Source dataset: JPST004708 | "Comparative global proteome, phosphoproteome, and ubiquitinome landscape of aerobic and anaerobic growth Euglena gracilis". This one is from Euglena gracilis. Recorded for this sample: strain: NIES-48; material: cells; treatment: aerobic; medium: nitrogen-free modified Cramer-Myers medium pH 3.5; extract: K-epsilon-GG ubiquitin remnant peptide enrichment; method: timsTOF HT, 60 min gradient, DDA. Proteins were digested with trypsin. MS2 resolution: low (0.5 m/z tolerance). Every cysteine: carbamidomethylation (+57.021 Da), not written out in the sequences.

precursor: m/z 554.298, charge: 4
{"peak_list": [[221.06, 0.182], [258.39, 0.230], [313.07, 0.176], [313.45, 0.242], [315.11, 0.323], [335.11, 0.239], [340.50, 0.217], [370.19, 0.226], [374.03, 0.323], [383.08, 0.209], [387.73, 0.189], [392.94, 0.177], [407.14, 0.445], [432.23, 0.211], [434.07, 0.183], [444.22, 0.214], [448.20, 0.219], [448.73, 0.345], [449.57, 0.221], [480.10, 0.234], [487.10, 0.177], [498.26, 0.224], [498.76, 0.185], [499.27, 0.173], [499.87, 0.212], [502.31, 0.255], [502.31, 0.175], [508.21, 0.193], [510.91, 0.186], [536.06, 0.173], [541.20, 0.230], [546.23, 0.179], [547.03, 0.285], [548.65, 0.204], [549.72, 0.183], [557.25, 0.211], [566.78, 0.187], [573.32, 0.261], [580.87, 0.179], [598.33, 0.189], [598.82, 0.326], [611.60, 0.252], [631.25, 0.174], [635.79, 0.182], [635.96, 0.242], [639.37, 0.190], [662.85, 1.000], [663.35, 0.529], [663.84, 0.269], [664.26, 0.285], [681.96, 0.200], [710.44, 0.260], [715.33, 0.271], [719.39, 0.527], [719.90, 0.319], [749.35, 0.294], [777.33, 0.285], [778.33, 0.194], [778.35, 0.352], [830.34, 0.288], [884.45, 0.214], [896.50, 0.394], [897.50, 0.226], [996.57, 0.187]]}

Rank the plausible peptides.
- GYWQELIESIVWAHNKLK	secure, 99%

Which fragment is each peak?
221.06  b2
407.14  b3
448.73  y7 2+
498.26  y8 2+
502.31  y4
598.82  y10 2+
639.37  y5
662.85  y11 2+
710.44  y6
719.39  y12 2+
749.35  a6
777.33  b6
896.50  y7
897.50  y7 M+1